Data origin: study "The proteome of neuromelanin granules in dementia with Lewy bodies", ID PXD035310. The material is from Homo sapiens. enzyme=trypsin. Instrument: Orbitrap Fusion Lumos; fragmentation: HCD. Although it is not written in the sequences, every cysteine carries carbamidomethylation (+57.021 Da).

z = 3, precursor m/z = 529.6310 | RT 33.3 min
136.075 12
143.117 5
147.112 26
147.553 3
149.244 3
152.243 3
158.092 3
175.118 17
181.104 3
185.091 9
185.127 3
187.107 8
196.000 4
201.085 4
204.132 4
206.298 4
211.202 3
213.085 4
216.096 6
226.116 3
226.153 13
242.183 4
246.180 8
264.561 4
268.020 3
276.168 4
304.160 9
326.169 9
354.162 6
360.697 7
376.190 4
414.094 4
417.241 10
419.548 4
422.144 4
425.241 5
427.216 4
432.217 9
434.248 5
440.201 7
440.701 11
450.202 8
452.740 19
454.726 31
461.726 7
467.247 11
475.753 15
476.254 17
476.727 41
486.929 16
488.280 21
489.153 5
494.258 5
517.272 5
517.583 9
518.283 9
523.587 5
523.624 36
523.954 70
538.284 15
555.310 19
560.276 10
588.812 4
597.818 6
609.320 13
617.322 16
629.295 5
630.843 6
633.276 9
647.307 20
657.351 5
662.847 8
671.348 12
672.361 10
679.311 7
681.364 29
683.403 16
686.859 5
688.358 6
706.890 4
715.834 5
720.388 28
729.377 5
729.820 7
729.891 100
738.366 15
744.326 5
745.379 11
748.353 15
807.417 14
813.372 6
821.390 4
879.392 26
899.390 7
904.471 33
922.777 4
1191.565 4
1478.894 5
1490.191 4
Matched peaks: 147.11 is y(1) | 246.18 is y(2) | 720.39 is y(6) | 360.70 is y(6)(2+) | 807.42 is y(7) | 904.47 is y(8) | 452.74 is y(8)(2+) | 630.84 is y(11)(2+) | 681.36 is y(12)(2+) | 729.89 is y(13)(2+) | 486.93 is y(13)(3+) | 226.15 is b(2) | 555.31 is b(5) | 683.40 is b(6) | 434.25 is b(8)(2+) | 597.82 is b(11)(2+) | 671.35 is b(12)(2+) | 672.36 is y(12)-H2O(2+) | 538.28 is b(5)-NH3 | 425.24 is b(8)-H2O(2+) | 588.81 is b(11)-H2O(2+) | 523.62 is precursor-H2O(3+) | 523.95 is precursor-NH3(3+) | 185.09 is internal-PS | 427.22 is internal-PTLD
Candidates:
* KPTLDKPSPETFVK	confident
Modified residues: none
Calculated mass: 1585.8716 Da
Precursor error: -0.2 ppm
Explained intensity: 46%
Bonds covered: 10 of 13